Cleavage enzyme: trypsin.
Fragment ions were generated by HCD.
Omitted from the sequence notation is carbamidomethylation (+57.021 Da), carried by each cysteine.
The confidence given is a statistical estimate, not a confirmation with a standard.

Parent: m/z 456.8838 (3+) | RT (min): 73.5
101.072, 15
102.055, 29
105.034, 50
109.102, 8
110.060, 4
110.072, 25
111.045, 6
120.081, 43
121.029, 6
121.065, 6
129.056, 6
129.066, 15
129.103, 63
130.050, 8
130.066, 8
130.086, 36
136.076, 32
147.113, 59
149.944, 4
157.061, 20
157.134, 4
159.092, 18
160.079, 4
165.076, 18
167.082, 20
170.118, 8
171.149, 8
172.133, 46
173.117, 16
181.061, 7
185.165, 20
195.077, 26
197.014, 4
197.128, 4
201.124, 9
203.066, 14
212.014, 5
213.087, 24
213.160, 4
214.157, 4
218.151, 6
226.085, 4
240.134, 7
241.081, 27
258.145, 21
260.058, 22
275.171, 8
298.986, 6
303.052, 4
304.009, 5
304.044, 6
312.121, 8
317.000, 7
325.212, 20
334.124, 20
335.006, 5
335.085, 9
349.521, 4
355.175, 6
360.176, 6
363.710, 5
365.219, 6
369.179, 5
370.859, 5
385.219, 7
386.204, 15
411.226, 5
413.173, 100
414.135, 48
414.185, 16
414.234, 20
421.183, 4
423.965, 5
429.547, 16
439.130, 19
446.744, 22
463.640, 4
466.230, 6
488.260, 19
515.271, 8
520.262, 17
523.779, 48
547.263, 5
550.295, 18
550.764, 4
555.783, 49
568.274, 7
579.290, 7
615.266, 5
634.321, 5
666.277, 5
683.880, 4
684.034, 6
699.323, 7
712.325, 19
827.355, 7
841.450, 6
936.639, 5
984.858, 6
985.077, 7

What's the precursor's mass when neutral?
1367.630 Da, i.e. (m/z − 1.00728) × 3.

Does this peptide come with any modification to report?
Yes. Present: oxidation on M4.

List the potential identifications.
EEAM[Oxidation]RWFQQK - 99%

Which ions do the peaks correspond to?
129.103 [y1-H2O], 147.113 [y1], 555.783 [y8^2], 523.779 [y8-CH4SO^2], 120.081 [imm. F], 130.086 [y1-NH3], 102.055 [a1], 241.081 [b2-H2O], 446.744 [y6^2], 258.145 [y2-NH3], 488.260 [y7-CH4SO^2], 550.295 [y4], 159.092 [imm. W], 520.262 [y7^2], 386.204 [y3-NH3], 101.072 [imm. Q], 275.171 [y2], 312.121 [b3-H2O], 385.219 [y3-H2O], 360.176 [y5-NH3^2], 615.266 [b5-H2O], 547.263 [y8-NH3^2]

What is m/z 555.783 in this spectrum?
You are looking at y8^2 at m/z 555.783, which corresponds to the last 8 residues (AMRWFQQK), charge 2+.